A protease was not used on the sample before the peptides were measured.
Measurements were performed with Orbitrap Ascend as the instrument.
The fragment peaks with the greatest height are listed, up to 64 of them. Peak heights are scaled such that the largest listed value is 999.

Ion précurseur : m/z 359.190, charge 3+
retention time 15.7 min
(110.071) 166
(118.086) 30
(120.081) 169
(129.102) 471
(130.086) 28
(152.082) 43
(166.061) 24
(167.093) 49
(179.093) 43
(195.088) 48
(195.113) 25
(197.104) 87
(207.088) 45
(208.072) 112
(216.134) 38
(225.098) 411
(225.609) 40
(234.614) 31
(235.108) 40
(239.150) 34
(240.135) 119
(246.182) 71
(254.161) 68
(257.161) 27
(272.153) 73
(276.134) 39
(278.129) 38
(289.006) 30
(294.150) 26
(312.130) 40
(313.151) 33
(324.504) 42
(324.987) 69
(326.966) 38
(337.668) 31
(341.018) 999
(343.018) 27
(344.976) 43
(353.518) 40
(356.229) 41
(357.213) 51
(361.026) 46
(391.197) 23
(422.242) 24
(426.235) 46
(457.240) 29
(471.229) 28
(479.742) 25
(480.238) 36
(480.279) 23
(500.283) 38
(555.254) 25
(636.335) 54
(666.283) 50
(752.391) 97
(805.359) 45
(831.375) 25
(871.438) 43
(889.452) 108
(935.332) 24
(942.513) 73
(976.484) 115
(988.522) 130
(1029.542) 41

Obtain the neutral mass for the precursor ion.
It comes to 1074.548 Da, via (m/z − 1.00728) × 3.

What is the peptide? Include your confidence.
SHSKDFQKV
Certainty: 0.99
Other candidates: -

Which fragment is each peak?
mz,ion
110.071,immonium H
118.086,y1
120.081,immonium F
197.104,a2
207.088,b2-H2O
225.098,b2
246.182,y2
278.129,b5^2
312.130,b3
353.518,precursor-NH3^3
356.229,y3-H2O
357.213,y3-NH3
391.197,int KDF
426.235,y7^2
471.229,b8-NH3^2
479.742,b8^2
555.254,b5
636.335,y5
988.522,y8

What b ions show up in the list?
b2, b3, b5 and b8.